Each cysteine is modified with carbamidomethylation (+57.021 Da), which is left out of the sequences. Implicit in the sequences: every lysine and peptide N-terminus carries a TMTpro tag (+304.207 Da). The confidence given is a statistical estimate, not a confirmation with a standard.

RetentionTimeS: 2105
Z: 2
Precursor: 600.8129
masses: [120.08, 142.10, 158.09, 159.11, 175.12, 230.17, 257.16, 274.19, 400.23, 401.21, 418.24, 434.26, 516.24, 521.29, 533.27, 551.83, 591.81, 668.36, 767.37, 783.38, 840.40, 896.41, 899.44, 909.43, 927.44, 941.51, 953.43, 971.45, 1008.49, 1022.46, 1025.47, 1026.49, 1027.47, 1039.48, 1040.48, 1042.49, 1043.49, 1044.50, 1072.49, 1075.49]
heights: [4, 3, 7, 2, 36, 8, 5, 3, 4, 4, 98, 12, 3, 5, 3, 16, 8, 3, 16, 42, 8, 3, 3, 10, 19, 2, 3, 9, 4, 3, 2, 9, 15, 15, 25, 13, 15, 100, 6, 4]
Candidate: ESFDGSVR [99%]
Molecular formula: C45[13C]7H82N12[15N]2O18
Theoretical neutral mass: 1199.6107 Da
Explained intensity: 54%
Bonds covered: 7 of 7
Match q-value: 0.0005
Protein: Nucleolin (NCL, P19338)
Residues: 590-597
Observed mass: 1199.611 Da
Residues whose order the peaks leave open: none
Peak assignments:
ion	m/z
imm F	120.08
y1-NH3	158.09
y1	175.12
y2-NH3	257.16
y2	274.19
y4-H2O	400.23
y4-NH3	401.21
y4	418.24
b1	434.26
y5-NH3	516.24
b2	521.29
y5	533.27
p-H2O^2	591.81
b3	668.36
y7	767.37
b4	783.38
b5	840.40
a6	899.44
b6-H2O	909.43
b6	927.44
b7-H2O	1008.49

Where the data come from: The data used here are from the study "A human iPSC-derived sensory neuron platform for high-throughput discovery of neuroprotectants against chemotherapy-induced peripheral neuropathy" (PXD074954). The sample was sourced from Homo sapiens. Proteins were subjected to digestion with trypsin. Spectra were acquired by HCD fragmentation; the instrument was Orbitrap Ascend.